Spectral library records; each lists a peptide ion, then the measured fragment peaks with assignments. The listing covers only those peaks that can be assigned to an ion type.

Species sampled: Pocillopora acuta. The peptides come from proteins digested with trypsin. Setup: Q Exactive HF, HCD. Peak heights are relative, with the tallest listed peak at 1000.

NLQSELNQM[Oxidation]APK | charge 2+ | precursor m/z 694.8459
[101.071] 368 <immonium Q>
[102.055] 220 <immonium E>
[129.102] 1000 <y1-H2O+>
[130.087] 120 <y1-NH3+>
[147.113] 220 <y1+>
[200.139] 529 <a2+>
[226.155] 123 <y2-H2O+>
[228.134] 186 <b2+>
[244.165] 157 <y2+>
[315.203] 89 <y3+>
[356.193] 125 <b3+>
[572.273] 94 <b5+>
[590.293] 75 <y5+>
[704.339] 158 <y6+>
[817.418] 161 <y7+>
[946.458] 122 <y8+>
[969.498] 170 <y9-CH4SO+>
[1033.501] 257 <y9+>
[1161.560] 96 <y10+>
Match probability: 0.99